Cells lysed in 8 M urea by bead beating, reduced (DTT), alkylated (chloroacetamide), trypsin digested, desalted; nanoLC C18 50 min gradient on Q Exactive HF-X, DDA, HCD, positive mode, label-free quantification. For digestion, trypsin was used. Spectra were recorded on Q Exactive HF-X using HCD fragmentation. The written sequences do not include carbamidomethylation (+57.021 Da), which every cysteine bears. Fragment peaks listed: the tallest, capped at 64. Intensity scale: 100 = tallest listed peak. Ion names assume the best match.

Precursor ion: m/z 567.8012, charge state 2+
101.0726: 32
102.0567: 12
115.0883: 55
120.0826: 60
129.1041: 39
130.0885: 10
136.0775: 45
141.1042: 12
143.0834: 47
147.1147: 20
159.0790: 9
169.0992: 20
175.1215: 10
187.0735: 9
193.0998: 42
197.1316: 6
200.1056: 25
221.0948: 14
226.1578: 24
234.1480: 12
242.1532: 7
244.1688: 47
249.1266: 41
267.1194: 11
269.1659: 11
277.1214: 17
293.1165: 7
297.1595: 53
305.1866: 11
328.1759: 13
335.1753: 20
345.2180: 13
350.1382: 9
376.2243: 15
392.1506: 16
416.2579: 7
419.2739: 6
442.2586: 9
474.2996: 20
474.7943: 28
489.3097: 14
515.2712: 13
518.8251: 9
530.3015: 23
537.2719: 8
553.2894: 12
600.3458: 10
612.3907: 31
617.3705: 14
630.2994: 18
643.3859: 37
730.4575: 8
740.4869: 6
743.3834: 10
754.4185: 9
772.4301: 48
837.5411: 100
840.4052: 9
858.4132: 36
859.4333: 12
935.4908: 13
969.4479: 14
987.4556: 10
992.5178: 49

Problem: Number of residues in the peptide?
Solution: Residues: 11.

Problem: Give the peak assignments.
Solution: y1 +K = 147.11 | y2 +P = 244.17 | y3 +T = 345.22 | y4 +A = 416.26 | y5 +N = 530.30 | y6 +I = 643.39 | y7 +E = 772.43 | y8 +Y = 935.49 | y9 +G = 992.52 | b2 +AA = 143.08 | b3 +G = 200.11 | y1-H2O = 129.10 | y1-NH3 = 130.09 | y2-H2O = 226.16 | y7-H2O = 754.42 | a2 = 115.09 | internal GYE = 350.14 | imm E = 102.06 | imm Y = 136.08

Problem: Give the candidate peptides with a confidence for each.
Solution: AAGYEINATPK
Est. probability: 99%

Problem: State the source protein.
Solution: Transcription repressor NadR (MX635_10765, A0AAW8REF4, Carnobacterium divergens), residues 46 to 56 (not unique: other genes encoding it, 1).

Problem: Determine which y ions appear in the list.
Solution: y1, y2, y3, y4, y5, y6, y7, y8 and y9.